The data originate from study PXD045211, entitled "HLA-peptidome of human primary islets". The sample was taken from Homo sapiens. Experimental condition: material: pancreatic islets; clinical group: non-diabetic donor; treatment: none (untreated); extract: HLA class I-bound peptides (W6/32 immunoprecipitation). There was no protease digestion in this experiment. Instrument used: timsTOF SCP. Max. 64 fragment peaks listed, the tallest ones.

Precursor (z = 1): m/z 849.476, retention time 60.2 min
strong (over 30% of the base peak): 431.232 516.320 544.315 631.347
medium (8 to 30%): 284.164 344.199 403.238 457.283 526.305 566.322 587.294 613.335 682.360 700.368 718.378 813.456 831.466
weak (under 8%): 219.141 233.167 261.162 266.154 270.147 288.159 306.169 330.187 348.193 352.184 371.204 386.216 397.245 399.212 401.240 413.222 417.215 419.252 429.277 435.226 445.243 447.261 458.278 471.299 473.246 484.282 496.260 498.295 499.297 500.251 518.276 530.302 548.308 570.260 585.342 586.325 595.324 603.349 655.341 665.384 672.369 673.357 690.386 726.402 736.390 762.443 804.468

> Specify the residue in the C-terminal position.
That is leucine or isoleucine (L/I).

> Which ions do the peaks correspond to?
544.32,b(5)
431.23,b(4)
631.35,b(6)
516.32,a(5)
566.32,y(5)
613.34,b(6)-H2O
700.37,b(7)-H2O
403.24,a(4)
284.16,b(3)
718.38,b(7)
526.31,b(5)-H2O
831.47,parent-H2O
344.20,internal PVF
457.28,internal PVFL
603.35,a(6)
762.44,y(7)
413.22,b(4)-H2O
348.19,internal FLS
690.39,a(7)
419.25,y(4)
261.16,internal FL
548.31,y(5)-H2O
306.17,y(3)
401.24,y(4)-H2O
665.38,y(6)
458.28,internal PVFL isotope
330.19,internal FLS-H2O
435.23,internal FLSS
447.26,internal VFLS
288.16,y(3)-H2O
233.17,internal FL-CO

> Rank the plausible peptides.
SPVFLSSL (near certain)

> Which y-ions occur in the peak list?
y3, y4, y5, y6 and y7.

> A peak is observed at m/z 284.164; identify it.
At m/z 284.164: b(3), corresponding to the first 3 residues (SPV), charge 1+.

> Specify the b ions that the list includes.
b3, b4, b5, b6 and b7.